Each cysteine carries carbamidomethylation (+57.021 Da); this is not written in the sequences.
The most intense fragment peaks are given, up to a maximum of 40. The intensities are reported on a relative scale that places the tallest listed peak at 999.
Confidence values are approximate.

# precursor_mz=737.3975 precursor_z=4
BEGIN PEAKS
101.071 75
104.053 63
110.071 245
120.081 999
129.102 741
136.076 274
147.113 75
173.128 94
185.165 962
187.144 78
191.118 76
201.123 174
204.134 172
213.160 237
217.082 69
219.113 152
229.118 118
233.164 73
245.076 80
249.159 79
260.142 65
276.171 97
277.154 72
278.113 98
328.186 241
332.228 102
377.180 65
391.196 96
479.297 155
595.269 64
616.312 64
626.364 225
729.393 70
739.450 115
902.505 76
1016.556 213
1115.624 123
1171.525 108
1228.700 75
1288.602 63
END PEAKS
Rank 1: IVDLMKQLDEDTVFALVNYIFFKGK (99%)
Modified residues: none
Share of listed intensity explained: 89%
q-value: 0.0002
Order not shown by the fragments: I1-V2, L4-A15
Peak identities: immonium Q 101.071; immonium M 104.053; immonium F 120.081; y1-H2O 129.102; immonium Y 136.076; y1 147.113; int TV-CO 173.128; a2 185.165; int FA-CO 191.118; int TV 201.123; y2 204.134; b2 213.160; int DT 217.082; int FA 219.113; int DL 229.118; int DE 245.076; int YI-CO 249.159; int MK 260.142; int FK 276.171; int YI 277.154; int NY 278.113; b3 328.186; y3 332.228; int VNY 377.180; int NYI 391.196; y4 479.297; y5 626.364; y6 739.450; y7 902.505; y8 1016.556; y9 1115.624; y10 1228.700

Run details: Biological source: Rattus norvegicus. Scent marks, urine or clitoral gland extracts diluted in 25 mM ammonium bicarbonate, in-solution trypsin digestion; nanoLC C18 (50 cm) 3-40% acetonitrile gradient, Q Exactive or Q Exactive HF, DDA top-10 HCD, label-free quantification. The sample: method: nanoLC-MS/MS, data-dependent acquisition, label-free. The digesting enzyme was trypsin.